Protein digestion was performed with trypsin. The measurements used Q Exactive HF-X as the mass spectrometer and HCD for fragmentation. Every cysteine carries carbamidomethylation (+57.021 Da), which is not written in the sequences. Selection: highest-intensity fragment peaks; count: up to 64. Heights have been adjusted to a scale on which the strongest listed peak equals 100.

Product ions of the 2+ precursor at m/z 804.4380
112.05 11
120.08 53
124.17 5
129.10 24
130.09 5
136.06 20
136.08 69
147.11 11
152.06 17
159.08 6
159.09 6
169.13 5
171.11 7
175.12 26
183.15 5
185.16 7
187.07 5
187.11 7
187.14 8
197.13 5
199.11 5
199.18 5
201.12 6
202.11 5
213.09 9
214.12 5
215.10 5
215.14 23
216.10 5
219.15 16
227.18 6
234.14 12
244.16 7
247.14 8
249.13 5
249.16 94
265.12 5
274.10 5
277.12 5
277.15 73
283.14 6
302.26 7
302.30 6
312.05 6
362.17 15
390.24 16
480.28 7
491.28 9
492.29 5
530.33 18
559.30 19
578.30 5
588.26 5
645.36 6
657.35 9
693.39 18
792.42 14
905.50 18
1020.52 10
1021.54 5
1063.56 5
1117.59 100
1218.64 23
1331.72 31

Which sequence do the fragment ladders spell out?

For the precursor at m/z 804.4380 in charge state 2+, the neutral mass is 1606.861 Da.

For the y series, read from the C-terminus and start from water plus a proton (19.018):
y1 175.12: +156.10 = R
y 530.33: +355.21 = an unassigned stretch
y 645.36: +115.03 = D
y 792.42: +147.06 = F
y 905.50: +113.08 = L/I
y 1020.52: +115.02 = D
y 1117.59: +97.07 = P
y 1218.64: +101.05 = T
y 1331.72: +113.08 = L/I
Step from the last y ion to MH+: 276.15 = possibly L/I + Y

Starting from a proton (1.007), the b series reads from the N-terminus:
b2 277.15: +276.14 = possibly L/I + Y
b3 390.24: +113.09 = L/I
b4 491.28: +101.04 = T

Together the steps give <276.14>LTPDLFD<355.21>R, with each open stretch written as its mass. L is written for L/I.

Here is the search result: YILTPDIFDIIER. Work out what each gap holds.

The gap of 276.14 is YI, calculated 276.147.
The gap of 355.21 is IIE, calculated 355.211.
The peptide's calculated mass is 1606.861 Da.

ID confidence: very high
Identified fragments: 1117.59 -> y9, 249.16 -> a2, 277.15 -> b2, 136.08 -> imm. Y, 120.08 -> imm. F, 1331.72 -> y11, 175.12 -> y1, 215.14 -> internal LT, 1218.64 -> y10, 559.30 -> y9(2+), 530.33 -> y4, 905.50 -> y7, 390.24 -> b3, 792.42 -> y6, 1020.52 -> y8, 657.35 -> y11-H2O(2+), 491.28 -> b4, 213.09 -> internal PD, 187.14 -> internal LT-CO, 171.11 -> internal TP-CO, 645.36 -> y5, 227.18 -> internal IL, 199.18 -> internal IL-CO, 199.11 -> internal TP, 197.13 -> internal LT-H2O